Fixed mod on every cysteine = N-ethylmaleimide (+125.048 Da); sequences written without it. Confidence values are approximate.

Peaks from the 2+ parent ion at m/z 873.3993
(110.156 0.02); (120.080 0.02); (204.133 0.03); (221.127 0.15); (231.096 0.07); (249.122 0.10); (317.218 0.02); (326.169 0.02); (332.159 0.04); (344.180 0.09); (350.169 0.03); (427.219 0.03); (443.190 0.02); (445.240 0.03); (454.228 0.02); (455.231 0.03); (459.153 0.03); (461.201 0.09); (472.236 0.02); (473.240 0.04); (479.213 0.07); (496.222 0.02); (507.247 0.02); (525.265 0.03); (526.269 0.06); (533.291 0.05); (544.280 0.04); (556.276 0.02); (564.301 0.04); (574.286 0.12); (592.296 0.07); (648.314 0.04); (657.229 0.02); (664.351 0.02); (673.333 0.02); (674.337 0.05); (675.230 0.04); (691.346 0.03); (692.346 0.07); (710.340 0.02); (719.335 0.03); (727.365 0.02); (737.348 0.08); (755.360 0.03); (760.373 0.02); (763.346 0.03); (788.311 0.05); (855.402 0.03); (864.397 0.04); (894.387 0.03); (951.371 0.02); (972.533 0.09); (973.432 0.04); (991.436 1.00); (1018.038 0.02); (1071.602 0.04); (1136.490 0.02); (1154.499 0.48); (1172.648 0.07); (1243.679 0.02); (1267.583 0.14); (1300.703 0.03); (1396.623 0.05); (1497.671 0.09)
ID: TFTELYPMDDSELGK - 99%
Monoisotopic mass: 1744.7866 Da
Precursor error: -1.4 ppm
Cleavages seen: 11 of 14
Residues the ladder does not order: T1-F2, S11-E12, G14-K15
Fragment assignments:
| m/z | ion |
|---|---|
| 204.133 | y2 |
| 317.218 | y3 |
| 533.291 | y5 |
| 648.314 | y6 |
| 763.346 | y7 |
| 894.387 | y8 |
| 991.436 | y9 |
| 496.222 | y9++ |
| 1154.499 | y10 |
| 1267.583 | y11 |
| 1396.623 | y12 |
| 1497.671 | y13 |
| 249.122 | b2 |
| 350.169 | b3 |
| 479.213 | b4 |
| 592.296 | b5 |
| 755.360 | b6 |
| 973.432 | y9-H2O |
| 1136.490 | y10-H2O |
| 332.159 | b3-H2O |
| 461.201 | b4-H2O |
| 574.286 | b5-H2O |
| 737.348 | b6-H2O |
| 221.127 | a2 |
| 564.301 | a5 |
| 727.365 | a6 |
| 864.397 | precursor-H2O++ |
| 231.096 | int TE |
| 326.169 | int TEL-H2O |
| 344.180 | int TEL |
| 459.153 | int PMDD |
| 507.247 | int TELY |
| 675.230 | int PMDDSE |
| 120.080 | Imm-F |

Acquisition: The study's record names Yarrowia lipolytica and Rhodotorula toruloides. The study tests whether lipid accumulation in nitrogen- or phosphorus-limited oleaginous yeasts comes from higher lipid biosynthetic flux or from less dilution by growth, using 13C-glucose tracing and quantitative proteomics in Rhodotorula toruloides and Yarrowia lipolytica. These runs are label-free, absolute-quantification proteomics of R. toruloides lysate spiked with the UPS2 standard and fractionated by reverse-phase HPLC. Sample conditions: strain: IFO0880; material: cells; method: label-free data-dependent acquisition, Orbitrap Fusion Lumos. Digested with trypsin. The experiment used HCD for fragmentation.